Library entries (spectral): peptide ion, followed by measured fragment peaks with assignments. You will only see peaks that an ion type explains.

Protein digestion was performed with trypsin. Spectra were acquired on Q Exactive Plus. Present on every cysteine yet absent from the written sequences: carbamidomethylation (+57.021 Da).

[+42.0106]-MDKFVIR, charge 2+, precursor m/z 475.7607
```text
72.082 | 94 V immonium
84.081 | 84 K-NH3 immonium
86.097 | 205 L/I immonium
104.053 | 124 M immonium
120.081 | 1000 F immonium
146.063 | 141 a1
174.058 | 94 b1
175.119 | 170 y1
288.203 | 26 y2
289.085 | 23 b2
331.720 | 90 y5++
387.271 | 61 y3
466.754 | 34 prec-H2O++
467.252 | 37 prec-NH3++
534.340 | 342 y4
777.457 | 175 y6
```
Estimated confidence: high, 99%

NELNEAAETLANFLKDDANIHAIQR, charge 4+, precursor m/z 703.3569
```text
201.087 | 39 EA internal
216.098 | 383 a2
226.082 | 235 b2-H2O
228.134 | 105 LN internal
244.092 | 702 b2
303.177 | 40 y2
315.130 | 111 NEA internal
339.165 | 67 b3-H2O
357.175 | 272 b3
416.260 | 46 y3
428.215 | 50 LNEA internal
461.765 | 46 y8++
487.299 | 186 y4
624.359 | 333 y5
697.387 | 91 y12++
770.913 | 70 y13++
856.443 | 51 y23+++
922.531 | 101 y8
1026.042 | 70 y18-H2O++
1037.544 | 48 y9
1070.567 | 243 y19++
1152.571 | 203 y10
1170.590 | 124 y21++
1280.661 | 133 y11
1654.863 | 266 y14
1725.900 | 519 y15
1838.989 | 260 y16
1940.033 | 575 y17
2069.071 | 612 y18
2140.103 | 289 y19
2211.154 | 1000 y20
2454.235 | 195 y22
```
Estimated confidence: high, 99%

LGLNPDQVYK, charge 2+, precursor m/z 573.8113
```text
84.081 | 59 K-NH3 immonium
86.097 | 1000 L/I immonium
87.056 | 37 N immonium
101.071 | 53 Q immonium
129.102 | 74 y1-H2O
130.086 | 44 y1-NH3
136.076 | 122 Y immonium
143.118 | 107 a2
147.113 | 121 y1
171.113 | 167 b2
228.134 | 128 LN internal
284.197 | 72 b3
285.157 | 60 GLN internal
310.177 | 76 y2
341.146 | 82 PDQ internal
375.194 | 52 y6++
398.241 | 55 b4
440.214 | 36 LNPD internal
537.305 | 86 y4
749.380 | 616 y6
863.426 | 226 y7
976.510 | 44 y8
1033.519 | 103 y9
```
Estimated confidence: high, 99%